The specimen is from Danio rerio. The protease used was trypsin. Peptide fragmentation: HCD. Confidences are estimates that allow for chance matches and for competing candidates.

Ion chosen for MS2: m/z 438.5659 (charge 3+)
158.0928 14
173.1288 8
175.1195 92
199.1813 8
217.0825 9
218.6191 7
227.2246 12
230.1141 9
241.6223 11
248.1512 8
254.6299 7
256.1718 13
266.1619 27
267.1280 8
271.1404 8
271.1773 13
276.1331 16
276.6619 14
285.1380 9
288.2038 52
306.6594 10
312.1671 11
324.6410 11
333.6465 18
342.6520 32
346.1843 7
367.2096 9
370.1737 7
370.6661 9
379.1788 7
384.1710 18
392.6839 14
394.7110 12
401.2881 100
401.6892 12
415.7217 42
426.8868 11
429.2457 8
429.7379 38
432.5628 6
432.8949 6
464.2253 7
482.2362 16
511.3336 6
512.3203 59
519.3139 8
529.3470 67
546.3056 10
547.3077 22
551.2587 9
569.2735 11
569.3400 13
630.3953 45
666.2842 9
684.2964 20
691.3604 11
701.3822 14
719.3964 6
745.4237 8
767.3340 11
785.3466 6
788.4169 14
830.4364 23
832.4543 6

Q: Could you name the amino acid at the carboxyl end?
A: R (arginine).

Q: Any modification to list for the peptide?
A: The answer is no.

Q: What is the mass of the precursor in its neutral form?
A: With 1.00728 as the proton mass, (m/z − 1.00728) × 3 = 1312.676 Da.

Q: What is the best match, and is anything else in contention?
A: {"HKTDSDTQLIR": "almost certain, 99%"}

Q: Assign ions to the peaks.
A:
* 175.1195 = y(1)+
* 288.2038 = y(2)+
* 401.2881 = y(3)+
* 529.3470 = y(4)+
* 630.3953 = y(5)+
* 745.4237 = y(6)+
* 832.4543 = y(7)+
* 266.1619 = b(2)+
* 367.2096 = b(3)+
* 482.2362 = b(4)+
* 241.6223 = b(4)++
* 569.2735 = b(5)+
* 285.1380 = b(5)++
* 684.2964 = b(6)+
* 342.6520 = b(6)++
* 785.3466 = b(7)+
* 158.0928 = y(1)-NH3+
* 271.1773 = y(2)-NH3+
* 511.3336 = y(4)-H2O+
* 512.3203 = y(4)-NH3+
* 248.1512 = b(2)-H2O+
* 464.2253 = b(4)-H2O+
* 551.2587 = b(5)-H2O+
* 276.1331 = b(5)-H2O++
* 666.2842 = b(6)-H2O+
* 333.6465 = b(6)-H2O++
* 767.3340 = b(7)-H2O+
* 384.1710 = b(7)-H2O++
* 432.5628 = precursor-H2O+++
* 432.8949 = precursor-NH3+++
* 217.0825 = internal-TD
* 230.1141 = internal-TQ

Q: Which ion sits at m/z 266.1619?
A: m/z 266.1619 is identified as b(2)+, representing the first 2 residues (HK), charge 1+.

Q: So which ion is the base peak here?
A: m/z 401.2881 is assigned as y(3)+, that is, the last 3 residues (LIR), charge 1+.